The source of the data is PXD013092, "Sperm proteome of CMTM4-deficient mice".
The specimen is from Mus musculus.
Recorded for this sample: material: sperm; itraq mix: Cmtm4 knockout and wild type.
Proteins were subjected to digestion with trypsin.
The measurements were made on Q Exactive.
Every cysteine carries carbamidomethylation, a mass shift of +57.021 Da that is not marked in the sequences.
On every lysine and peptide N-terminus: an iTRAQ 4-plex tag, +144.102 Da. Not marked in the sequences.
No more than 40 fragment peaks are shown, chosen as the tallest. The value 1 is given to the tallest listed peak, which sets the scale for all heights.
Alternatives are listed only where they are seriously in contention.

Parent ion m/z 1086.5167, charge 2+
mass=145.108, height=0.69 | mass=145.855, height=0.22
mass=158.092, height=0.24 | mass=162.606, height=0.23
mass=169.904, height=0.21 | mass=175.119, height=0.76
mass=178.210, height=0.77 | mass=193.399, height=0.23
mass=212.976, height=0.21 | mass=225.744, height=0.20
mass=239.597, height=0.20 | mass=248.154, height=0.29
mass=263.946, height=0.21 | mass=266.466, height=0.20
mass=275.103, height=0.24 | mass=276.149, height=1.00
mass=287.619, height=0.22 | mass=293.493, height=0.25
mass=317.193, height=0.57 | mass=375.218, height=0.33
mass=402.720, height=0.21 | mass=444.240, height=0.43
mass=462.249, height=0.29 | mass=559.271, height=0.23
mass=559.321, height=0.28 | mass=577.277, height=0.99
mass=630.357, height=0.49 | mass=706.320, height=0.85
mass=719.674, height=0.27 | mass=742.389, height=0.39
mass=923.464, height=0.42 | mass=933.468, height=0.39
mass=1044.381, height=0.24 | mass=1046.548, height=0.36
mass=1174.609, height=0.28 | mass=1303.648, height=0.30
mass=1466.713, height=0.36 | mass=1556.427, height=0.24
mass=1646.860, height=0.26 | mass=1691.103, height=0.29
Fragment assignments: b1 (276.149), b4 (577.277), b5 (706.320), y1 (175.119), intact tag (145.108), y3 (317.193), y6 (630.357), b3-H2O (444.240), y9 (933.468), y13 (1466.713), y10 (1046.548), b2 (375.218), y12 (1303.648), b3 (462.249), a1 (248.154), y11 (1174.609), y5 (559.321), y1-NH3 (158.092), b4-H2O (559.271)
Possible identities:
1) MVSDEYEQLSSEALEAAR: 0.99
Chemical formula: C88[13C]3H146N23[15N]O35S
Precursor error: +0.7 ppm
Bond coverage: 13 of 17
Observed mass: 2171.019 Da